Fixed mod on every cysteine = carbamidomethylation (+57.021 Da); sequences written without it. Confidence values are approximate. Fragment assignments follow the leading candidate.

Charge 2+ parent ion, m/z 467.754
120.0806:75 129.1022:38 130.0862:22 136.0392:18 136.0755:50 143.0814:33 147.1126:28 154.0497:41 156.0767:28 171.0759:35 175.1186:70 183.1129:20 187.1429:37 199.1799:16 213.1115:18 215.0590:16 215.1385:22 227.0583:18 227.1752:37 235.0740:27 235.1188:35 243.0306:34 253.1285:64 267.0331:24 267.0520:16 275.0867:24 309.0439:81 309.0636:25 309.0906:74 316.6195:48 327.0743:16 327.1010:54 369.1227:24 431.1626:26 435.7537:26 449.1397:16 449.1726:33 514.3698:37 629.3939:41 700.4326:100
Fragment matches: b2-CH4SO (171.0759), y1 (175.1186), b2 (235.0740), parent-CH4SO^2+ (435.7537), y4 (514.3698), y5 (629.3939), y6 (700.4326)
Proposed peptides:
#1 SM[+15.9949]ADILLR (99%)
Modifications: oxidation on M2
Elemental formula: C39H71N11O13S
Source protein: Protein VAC14 homolog (VAC14, Q08AM6)
Taxon: Homo sapiens
Cleavage: one end was not made by the enzyme
Order not fixed by the main ion series: S1-M2

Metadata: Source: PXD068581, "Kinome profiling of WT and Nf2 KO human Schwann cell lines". organism=Homo sapiens. Experimental condition: strain: hTERT ipn02.3 2lambda Schwann cell line; material: cultured Schwann cells; genotype: NF2 knockout; clone: NF2 knockout clone 3; medium: DMEM with 10% fetal bovine serum; extract: multiplexed kinase inhibitor bead (MIB) enrichment. Enzymatic digestion was performed using trypsin. Setup: Q Exactive HF, HCD.